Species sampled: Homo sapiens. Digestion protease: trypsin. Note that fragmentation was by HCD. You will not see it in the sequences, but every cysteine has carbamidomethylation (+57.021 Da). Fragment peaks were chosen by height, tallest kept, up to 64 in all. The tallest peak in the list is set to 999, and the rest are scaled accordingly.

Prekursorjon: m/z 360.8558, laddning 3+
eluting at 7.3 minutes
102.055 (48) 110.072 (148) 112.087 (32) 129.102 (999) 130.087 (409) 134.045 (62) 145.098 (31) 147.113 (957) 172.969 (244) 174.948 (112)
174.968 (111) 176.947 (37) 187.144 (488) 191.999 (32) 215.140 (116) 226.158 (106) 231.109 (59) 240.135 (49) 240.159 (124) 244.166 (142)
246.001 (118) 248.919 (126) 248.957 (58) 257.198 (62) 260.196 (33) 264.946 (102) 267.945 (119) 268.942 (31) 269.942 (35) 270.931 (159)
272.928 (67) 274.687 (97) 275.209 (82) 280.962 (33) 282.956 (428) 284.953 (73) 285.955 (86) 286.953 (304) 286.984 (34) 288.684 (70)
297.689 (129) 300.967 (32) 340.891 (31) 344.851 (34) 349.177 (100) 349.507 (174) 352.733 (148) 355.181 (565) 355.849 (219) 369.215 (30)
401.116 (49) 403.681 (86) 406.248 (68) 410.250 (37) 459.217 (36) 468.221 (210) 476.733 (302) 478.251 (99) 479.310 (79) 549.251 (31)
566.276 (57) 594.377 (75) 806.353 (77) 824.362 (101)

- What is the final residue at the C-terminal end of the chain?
  That is lysine (K).

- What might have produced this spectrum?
    KKEECMKK: 99%

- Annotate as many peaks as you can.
  147.113 -> y1, 275.209 -> y2, 406.248 -> y3, 566.276 -> y4, 824.362 -> y6, 476.733 -> y7++, 257.198 -> b2, 129.102 -> b2++, 806.353 -> b6, 403.681 -> b6++, 130.087 -> y1-NH3, 549.251 -> y4-NH3, 468.221 -> y7-NH3++, 369.215 -> b3-NH3, 459.217 -> b7-NH3++, 355.181 -> p-NH3+++, 102.055 -> E immonium